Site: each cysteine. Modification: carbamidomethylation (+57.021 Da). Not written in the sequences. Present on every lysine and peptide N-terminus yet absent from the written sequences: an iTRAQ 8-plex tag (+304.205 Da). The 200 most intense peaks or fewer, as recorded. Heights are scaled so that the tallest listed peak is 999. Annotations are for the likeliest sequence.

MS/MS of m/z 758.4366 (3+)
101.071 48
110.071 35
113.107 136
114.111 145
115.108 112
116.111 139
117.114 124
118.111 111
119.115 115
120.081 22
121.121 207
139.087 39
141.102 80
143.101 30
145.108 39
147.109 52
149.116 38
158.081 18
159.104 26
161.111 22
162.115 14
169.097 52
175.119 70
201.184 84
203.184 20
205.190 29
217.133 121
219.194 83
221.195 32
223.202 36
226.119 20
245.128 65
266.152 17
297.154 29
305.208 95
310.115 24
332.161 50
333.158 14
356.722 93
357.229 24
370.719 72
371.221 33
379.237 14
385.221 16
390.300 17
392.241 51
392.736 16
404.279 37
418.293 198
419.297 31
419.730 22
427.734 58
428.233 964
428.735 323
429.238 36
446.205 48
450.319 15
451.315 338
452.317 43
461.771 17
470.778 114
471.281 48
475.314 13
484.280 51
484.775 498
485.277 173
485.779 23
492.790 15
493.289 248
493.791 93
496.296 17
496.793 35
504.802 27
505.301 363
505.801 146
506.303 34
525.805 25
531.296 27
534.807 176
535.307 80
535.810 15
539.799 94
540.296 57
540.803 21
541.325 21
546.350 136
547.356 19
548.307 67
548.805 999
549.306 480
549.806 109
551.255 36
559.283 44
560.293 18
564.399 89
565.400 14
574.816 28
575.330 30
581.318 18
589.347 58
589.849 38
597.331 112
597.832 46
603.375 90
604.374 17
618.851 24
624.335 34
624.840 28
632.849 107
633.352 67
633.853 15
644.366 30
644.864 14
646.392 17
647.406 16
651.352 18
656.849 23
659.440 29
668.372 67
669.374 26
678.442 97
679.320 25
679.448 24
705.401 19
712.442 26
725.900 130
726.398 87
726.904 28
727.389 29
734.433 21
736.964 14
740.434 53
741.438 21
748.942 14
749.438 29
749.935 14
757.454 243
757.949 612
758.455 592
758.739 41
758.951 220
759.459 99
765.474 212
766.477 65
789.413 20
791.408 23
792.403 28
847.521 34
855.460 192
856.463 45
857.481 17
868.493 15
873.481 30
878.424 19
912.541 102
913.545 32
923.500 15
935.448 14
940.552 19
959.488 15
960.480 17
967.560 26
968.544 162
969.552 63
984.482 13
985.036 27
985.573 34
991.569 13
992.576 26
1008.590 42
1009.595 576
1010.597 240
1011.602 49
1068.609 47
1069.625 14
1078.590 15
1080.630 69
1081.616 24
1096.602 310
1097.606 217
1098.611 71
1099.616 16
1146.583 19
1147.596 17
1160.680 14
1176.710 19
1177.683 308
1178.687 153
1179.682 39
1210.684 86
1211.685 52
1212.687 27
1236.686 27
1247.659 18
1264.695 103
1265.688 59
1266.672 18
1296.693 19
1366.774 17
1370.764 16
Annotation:
ion	m/z
imm Q	101.071
imm H	110.071
tag reporter	113.107
tag reporter	114.111
tag reporter	115.108
tag reporter	116.111
tag reporter	117.114
tag reporter	118.111
tag reporter	119.115
tag reporter	121.121
int(PA-CO)	141.102
int(PA)	169.097
int(PF-CO)	217.133
int(QP)	226.119
int(PF)	245.128
int(QPA)	297.154
int(GHD)	310.115
int(PFS)	332.161
b4(2+)	370.719
b4(2+)+i	371.221
a1	390.300
b1	418.293
b1+i	419.297
b5(2+)	428.233
b5(2+)+i	428.735
b5(2+)+2i	429.238
int(PFSN)	446.205
y1	451.315
y1+i	452.317
b6(2+)	484.775
b6(2+)+i	485.277
b6(2+)+2i	485.779
y6-H2O(2+)	496.296
y6-NH3(2+)	496.793
y6(2+)	505.301
y6(2+)+i	505.801
y6(2+)+2i	506.303
b7-H2O(2+)	539.799
b7-H2O(2+)+i	540.296
b7-H2O(2+)+2i	540.803
b2	546.350
b2+i	547.356
b7(2+)	548.805
b7(2+)+i	549.306
b7(2+)+2i	549.806
int(PFSNI)	559.283
y2	564.399
y2+i	565.400
y8(2+)	589.347
y8(2+)+i	589.849
b8(2+)	597.331
b8(2+)+i	597.832
b3	603.375
b3+i	604.374
b9-NH3(2+)	624.335
b9-NH3(2+)+i	624.840
b9(2+)	632.849
b9(2+)+i	633.352
b9(2+)+2i	633.853
y9-H2O(2+)	644.366
y9-H2O(2+)+i	644.864
y3	678.442
y3+i	679.448
a4	712.442
b4	740.434
b4+i	741.438
y4	765.474
y4+i	766.477
b12-H2O(2+)	789.413
b5	855.460
b5+i	856.463
y5	912.541
y5+i	913.545
a6	940.552
b6	968.544
b6+i	969.552
y6-NH3	992.576
y6	1009.595
y6+i	1010.597
y6+2i	1011.602
a7	1068.609
b7-H2O	1078.590
y7	1080.630
b7	1096.602
b7+i	1097.606
b7+2i	1098.611
b7+3i	1099.616
y8	1177.683
y8+i	1178.687
y8+2i	1179.682
b9-NH3	1247.659
b9	1264.695
b9+i	1265.688
Suggested sequence: LQGHDLQPAPFSNIK, confident
PTMs: only the fixed ones
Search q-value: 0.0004
Species: Phaeodactylum tricornutum
Precursor neutral mass: 2272.288 Da

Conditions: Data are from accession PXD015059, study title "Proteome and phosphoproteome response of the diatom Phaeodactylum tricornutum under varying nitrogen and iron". Species sampled: Phaeodactylum tricornutum. Conditions of this sample: material: cells. Digestion: trypsin. MS used: LTQ Orbitrap Velos.